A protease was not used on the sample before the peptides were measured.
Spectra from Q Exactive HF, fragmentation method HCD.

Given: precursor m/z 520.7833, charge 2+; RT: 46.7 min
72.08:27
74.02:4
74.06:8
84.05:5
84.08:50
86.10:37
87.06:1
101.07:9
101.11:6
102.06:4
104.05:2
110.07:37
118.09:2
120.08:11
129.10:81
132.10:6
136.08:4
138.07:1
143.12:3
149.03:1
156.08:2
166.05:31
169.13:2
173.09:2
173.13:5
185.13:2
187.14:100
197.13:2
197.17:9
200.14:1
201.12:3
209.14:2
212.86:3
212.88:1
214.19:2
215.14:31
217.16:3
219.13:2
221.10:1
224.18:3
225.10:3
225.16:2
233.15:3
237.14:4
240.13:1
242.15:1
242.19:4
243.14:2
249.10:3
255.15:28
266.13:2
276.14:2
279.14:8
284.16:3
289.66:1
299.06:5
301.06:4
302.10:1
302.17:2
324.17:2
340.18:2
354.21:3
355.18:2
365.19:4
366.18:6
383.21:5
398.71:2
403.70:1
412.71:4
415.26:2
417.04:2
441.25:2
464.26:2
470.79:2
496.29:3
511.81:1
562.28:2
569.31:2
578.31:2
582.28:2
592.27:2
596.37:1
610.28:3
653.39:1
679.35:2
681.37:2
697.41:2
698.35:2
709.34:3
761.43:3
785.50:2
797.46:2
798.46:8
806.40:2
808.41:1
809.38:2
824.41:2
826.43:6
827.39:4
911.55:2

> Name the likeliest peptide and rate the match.
TLFTHSHVV, 0.99

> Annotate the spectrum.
{"72.08": "immonium V", "74.06": "a1+", "86.10": "immonium L/I", "110.07": "immonium H", "118.09": "y1+", "120.08": "immonium F", "187.14": "a2+", "197.13": "b2-H2O+", "209.14": "int HV-CO", "215.14": "b2+", "217.16": "y2+", "225.10": "int HS", "237.14": "int HV", "289.66": "y5++", "324.17": "int SHV", "340.18": "y6++", "354.21": "y3+", "403.70": "b7-H2O++", "412.71": "b7++", "441.25": "y4+", "578.31": "y5+", "679.35": "y6+", "806.40": "b7-H2O+", "808.41": "y7-H2O+", "824.41": "b7+", "826.43": "y7+"}

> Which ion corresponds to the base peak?
Ion: a2+. m/z: 187.14. Corresponds to the first 2 residues (TL), charge 1+, minus CO.